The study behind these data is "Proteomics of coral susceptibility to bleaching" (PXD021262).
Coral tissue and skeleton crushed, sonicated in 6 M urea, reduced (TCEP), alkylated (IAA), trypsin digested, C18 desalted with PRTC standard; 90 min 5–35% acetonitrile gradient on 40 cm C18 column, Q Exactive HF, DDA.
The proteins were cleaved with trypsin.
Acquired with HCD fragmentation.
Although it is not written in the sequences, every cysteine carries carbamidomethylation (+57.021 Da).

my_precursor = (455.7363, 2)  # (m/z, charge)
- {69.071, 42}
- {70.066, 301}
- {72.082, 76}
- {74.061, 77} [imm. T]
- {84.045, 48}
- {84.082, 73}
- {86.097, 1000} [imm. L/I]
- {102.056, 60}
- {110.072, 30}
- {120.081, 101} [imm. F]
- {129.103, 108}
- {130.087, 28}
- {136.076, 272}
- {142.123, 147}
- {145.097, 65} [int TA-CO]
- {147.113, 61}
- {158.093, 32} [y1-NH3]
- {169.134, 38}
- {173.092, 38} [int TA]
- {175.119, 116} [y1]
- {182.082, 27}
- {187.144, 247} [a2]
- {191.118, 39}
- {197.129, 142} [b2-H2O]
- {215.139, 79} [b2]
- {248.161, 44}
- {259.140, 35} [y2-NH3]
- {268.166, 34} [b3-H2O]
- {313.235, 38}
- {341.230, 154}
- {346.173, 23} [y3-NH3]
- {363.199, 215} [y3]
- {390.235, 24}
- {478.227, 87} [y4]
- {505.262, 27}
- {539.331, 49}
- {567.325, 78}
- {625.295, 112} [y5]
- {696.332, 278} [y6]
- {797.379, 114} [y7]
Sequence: ITAFDSTR [almost certain, 99%]
PTMs: none
Precursor mass error: +2.7 ppm
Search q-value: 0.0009
Neutral mass: 909.458 Da